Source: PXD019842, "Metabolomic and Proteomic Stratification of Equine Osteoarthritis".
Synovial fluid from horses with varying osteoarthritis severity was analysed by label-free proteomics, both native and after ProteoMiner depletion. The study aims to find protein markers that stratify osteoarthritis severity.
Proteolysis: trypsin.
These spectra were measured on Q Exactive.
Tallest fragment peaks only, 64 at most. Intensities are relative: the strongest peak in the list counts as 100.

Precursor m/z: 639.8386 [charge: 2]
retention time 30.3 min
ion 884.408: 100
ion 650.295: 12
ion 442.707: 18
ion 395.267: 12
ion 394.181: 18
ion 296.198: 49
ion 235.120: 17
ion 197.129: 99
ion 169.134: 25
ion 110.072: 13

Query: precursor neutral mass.
From (m/z − 1.00728) × 2 we get 1277.663 Da.

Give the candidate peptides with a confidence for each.
#1 VPVVPHSEC(cam)VR (99%)

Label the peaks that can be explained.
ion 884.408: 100 [y7]
ion 650.295: 12 [y5]
ion 442.707: 18 [y7^2+]
ion 395.267: 12 [b4]
ion 394.181: 18 [y6^2+]
ion 296.198: 49 [b3]
ion 235.120: 17 [int. PH]
ion 197.129: 99 [b2]
ion 169.134: 25 [a2]
ion 110.072: 13 [immonium H]